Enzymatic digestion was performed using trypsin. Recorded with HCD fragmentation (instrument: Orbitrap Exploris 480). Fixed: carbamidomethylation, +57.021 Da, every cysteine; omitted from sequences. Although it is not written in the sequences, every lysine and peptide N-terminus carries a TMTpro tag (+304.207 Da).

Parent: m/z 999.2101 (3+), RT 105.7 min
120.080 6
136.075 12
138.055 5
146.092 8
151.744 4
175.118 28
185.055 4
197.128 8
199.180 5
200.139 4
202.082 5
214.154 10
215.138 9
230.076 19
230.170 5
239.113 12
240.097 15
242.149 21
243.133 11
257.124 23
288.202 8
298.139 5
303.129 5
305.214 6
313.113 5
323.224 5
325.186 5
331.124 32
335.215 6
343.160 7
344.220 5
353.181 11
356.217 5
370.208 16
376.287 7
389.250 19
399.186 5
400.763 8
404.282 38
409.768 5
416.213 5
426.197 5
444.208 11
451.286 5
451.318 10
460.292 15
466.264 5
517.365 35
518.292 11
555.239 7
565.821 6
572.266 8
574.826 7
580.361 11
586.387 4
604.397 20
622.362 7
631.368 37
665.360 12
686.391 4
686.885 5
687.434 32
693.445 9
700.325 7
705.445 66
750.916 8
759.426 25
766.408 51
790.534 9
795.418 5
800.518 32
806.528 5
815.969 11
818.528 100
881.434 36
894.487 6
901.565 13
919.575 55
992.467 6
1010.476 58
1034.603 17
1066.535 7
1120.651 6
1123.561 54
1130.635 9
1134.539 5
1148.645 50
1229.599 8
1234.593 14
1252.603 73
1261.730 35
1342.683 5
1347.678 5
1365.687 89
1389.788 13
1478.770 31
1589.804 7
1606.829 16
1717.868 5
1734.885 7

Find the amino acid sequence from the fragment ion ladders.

With a charge of 3+, the precursor at m/z 999.2101 amounts to 2994.608 Da as a neutral molecule.

y series | from C-terminus | start H2O + H+ (19.018):
y1 175.118: +156.100 = R
y2 288.202: +113.084 = L/I
y3 389.250: +101.048 = T
y4 518.292: +129.042 = E
y5 665.360: +147.068 = F
y6 766.408: +101.048 = T
y7 881.434: +115.026 = D
y8 1010.476: +129.042 = E
y9 1123.561: +113.085 = L/I
y10 1252.603: +129.042 = E
y11 1365.687: +113.084 = L/I
y12 1478.770: +113.083 = L/I
y13 1606.829: +128.059 = Q
y14 1734.885: +128.056 = Q
Spacing between the final y ion and MH+: 1260.73 = a gap, left open

Reading the b ions from the N-terminus, with a proton (1.007) as the start:
b1 404.282: +403.275 = V with the terminal +304.21
b2 517.365: +113.083 = L/I
b3 604.397: +87.032 = S
b4 705.445: +101.048 = T
b5 818.528: +113.083 = L/I
b6 919.575: +101.047 = T
b7 1034.603: +115.028 = a gap consistent with D
b8 1148.645: +114.042 = N
b9 1261.730: +113.085 = L/I
b10 1389.788: +128.058 = Q

Combined: VLSTLT[gap 115.028]NLQQLLELEDTFETLR. These steps give only the mass of each gap. Each L may be isoleucine.

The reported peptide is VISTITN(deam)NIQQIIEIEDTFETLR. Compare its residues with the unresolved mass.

115.028: N(deam), 115.027 by calculation
The whole peptide comes to 2994.609 Da, against 2994.608 measured.

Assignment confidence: 98%
Identified fragments: imm F at 120.080, y1 at 175.118, internal TI-H2O at 197.128, internal N(deam)N-CO at 202.082, internal IQ-CO at 214.154, internal TI at 215.138, internal N(deam)N at 230.076, internal IQ at 242.149, internal IE at 243.133, internal QQ at 257.124, y2 at 288.202, cleaved tag at 305.214, internal TN(deam)N-H2O at 313.113, internal TN(deam)N at 331.124, internal N(deam)NI at 343.160, internal IIE at 356.217, internal IQQ at 370.208, a1 at 376.287, y3 at 389.250, b1 at 404.282, internal ITN(deam)N at 444.208, b2 at 517.365, y4 at 518.292, b3-H2O at 586.387, b3 at 604.397, y5 at 665.360, b4-H2O at 687.434, b4 at 705.445, y6 at 766.408, a5 at 790.534, b5-H2O at 800.518, b5 at 818.528, y7 at 881.434, b6-H2O at 901.565, b6 at 919.575, y8-H2O at 992.467, y8 at 1010.476, b7 at 1034.603, a8 at 1120.651, y9 at 1123.561, b8-H2O at 1130.635, b8 at 1148.645, y10-H2O at 1234.593, y10 at 1252.603, b9 at 1261.730, y11-H2O at 1347.678, y11 at 1365.687, b10 at 1389.788, y12 at 1478.770, y13-NH3 at 1589.804, y13 at 1606.829, y14-NH3 at 1717.868, y14 at 1734.885